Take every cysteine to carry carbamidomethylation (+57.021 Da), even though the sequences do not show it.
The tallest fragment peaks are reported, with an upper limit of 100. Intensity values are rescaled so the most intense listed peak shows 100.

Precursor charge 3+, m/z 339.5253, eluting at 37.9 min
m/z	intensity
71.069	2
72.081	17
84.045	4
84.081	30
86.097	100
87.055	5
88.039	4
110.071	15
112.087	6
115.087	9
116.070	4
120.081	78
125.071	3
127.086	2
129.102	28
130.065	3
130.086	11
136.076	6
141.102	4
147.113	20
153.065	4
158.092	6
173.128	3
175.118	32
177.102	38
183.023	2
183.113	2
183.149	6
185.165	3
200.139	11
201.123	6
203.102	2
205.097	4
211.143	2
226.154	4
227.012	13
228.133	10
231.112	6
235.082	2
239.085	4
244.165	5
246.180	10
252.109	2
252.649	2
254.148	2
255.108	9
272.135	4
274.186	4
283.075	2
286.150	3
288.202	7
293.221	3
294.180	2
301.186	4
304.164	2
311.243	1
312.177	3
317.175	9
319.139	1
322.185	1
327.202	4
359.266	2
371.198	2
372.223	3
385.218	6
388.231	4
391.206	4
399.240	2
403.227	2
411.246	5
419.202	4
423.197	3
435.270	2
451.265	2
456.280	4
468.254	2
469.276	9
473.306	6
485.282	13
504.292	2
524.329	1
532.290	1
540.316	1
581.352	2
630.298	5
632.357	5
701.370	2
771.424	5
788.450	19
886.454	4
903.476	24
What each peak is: y1 +R at 175.118; y2 +V at 274.186; y3 +N at 388.231; y4 +P at 485.282; y6 +RF at 788.450; y7 +D at 903.476; b3 +LDR at 385.218; b4 +F at 532.290; y1-NH3 at 158.092; y3-NH3 at 371.198; y4-NH3 at 468.254; y6-NH3 at 771.424; y7-NH3 at 886.454; a2 at 201.123; a4 at 504.292; internal-DR at 272.135; internal-DRF at 419.202; immonium V at 72.081; immonium L/I at 86.097; immonium N at 87.055; immonium D at 88.039; immonium R-NH3 at 112.087; immonium F at 120.081
Possible peptides:
1) LDRFPNVR: 0.99
Calculated monoisotopic mass: 1015.5563 Da; Bonds covered: 7 of 7; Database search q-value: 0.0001; From protein: Protein phosphatase 1 regulatory subunit 7 (G4VPR7); Location: 50-57; Species: Schistosoma mansoni; Neutral mass: 1015.554 Da; Stretches of unproven order: none

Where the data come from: The sample was taken from Schistosoma mansoni. Digest: trypsin.